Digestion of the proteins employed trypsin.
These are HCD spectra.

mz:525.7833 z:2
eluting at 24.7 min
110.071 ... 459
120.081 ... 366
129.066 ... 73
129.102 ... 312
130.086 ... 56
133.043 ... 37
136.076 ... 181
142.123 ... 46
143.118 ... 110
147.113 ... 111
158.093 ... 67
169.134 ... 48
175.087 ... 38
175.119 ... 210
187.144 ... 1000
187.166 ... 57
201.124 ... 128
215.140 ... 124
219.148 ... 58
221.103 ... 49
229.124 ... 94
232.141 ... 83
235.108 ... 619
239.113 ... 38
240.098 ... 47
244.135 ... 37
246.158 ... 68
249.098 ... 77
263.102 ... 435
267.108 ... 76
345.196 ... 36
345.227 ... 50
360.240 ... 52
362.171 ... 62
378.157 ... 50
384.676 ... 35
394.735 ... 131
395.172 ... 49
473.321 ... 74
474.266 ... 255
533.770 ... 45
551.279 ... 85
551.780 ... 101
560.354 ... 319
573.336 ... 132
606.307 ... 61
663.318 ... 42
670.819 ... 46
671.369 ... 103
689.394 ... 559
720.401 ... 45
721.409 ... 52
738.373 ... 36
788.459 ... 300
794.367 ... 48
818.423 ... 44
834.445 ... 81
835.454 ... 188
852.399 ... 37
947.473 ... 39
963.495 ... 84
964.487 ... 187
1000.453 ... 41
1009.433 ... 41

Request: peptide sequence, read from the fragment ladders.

The precursor at m/z 525.7833, charge 2+, has a neutral mass of 1049.552 Da.

y series read C-terminus first; origin at water plus a proton (19.018):
y1 175.119: +156.101 = R
y2 232.141: +57.022 = G
y3 360.240: +128.099 = K
y4 473.321: +113.081 = L/I
y5 560.354: +87.033 = S
y6 689.394: +129.040 = E
y7 788.459: +99.065 = V
Difference between MH+ and the last y ion: 262.10 = a mass that would fit D + F, or M + M

With a proton (1.007) as the starting point, the b ladder from the N-terminus reads:
b2 263.102: +262.095 = a mass that would fit D + F, or M + M
b3 362.171: +99.069 = V

That gives [262.095]VESLKGR; these steps do not settle the rest. I and L are not distinguished.

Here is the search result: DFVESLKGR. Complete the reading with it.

Gap 262.095 -> DF (262.095)
The peptide's calculated mass is 1049.551 Da.

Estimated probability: 99%
Explained peaks:
mz,ion
120.081,imm(F)
158.093,y(1)-NH3+
175.119,y(1)+
232.141,y(2)+
235.108,a(2)+
263.102,b(2)+
360.240,y(3)+
362.171,b(3)+
394.735,y(7)++
473.321,y(4)+
560.354,y(5)+
689.394,y(6)+
788.459,y(7)+
Probably co-isolated: TLEQHENFVEVAR [z=3] - b(2)+ 215.140, y(2)+ 246.158, y(3)+ 345.227, y(4)+ 474.266, y(5)+ 573.336, y(6)+ 720.401, y(7)+ 834.445, y(8)+ 963.495